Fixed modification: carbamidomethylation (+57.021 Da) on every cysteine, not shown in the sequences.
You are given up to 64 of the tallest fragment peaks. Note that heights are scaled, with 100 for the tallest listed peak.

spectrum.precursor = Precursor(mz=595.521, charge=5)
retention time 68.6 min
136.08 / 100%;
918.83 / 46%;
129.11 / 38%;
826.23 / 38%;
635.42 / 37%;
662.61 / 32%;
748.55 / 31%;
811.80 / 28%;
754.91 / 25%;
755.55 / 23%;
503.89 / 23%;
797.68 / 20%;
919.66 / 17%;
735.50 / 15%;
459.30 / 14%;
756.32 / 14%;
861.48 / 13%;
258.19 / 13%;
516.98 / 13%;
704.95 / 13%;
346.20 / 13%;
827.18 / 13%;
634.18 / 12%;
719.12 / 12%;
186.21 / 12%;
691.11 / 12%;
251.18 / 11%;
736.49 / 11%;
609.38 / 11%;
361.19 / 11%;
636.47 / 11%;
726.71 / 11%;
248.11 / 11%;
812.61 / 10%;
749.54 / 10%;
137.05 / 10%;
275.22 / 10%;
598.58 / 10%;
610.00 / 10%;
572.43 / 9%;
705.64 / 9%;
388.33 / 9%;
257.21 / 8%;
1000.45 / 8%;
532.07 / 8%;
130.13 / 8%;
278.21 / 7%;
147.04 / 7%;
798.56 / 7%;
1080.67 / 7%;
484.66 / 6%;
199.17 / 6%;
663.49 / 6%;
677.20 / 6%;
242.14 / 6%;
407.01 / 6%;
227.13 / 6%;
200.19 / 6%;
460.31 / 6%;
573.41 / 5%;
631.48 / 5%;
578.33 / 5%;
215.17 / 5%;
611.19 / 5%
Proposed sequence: GKPEAHFSLIHYAGIVDYNIIGW(kyn)LQK - 90%
PTMs: oxidation to kynurenine on W23 | Elemental formula: C140H209N35O37 | Bonds covered: 17 of 25 | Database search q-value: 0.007 | Protein: Myosin-7 (MYH7, P12883) | Position in protein: 571-596 | Observed mass: 2972.569 Da
Annotated peaks: 147.04 y1; 275.22 y2; 388.33 y3; 578.33 y4; 635.42 y5; 748.55 y6; 861.48 y7; 677.20 y11++; 797.68 y14++; 186.21 b2; 242.14 b5++; 1080.67 b10; 609.38 b11++; 691.11 b12++; 726.71 b13++; 754.91 b14++; 503.89 b14+++; 811.80 b15++; 918.83 b17++; 1000.45 b18++; 129.11 y1-H2O; 257.21 y2-H2O; 258.19 y2-NH3; 136.08 imm Y; 636.47 y5 iso1; 749.54 y6 iso1

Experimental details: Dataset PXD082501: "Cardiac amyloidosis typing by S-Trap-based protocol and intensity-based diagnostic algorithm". The origin of the sample is Homo sapiens. Sample conditions: material: endomyocardial biopsy, amyloid-rich microdissected area; clinical group: cardiac amyloidosis; extract: S-Trap tryptic digest. For digestion, trypsin was used. Instrument: Orbitrap Fusion, HCD. Fragment m/z values are accurate only to about 0.5.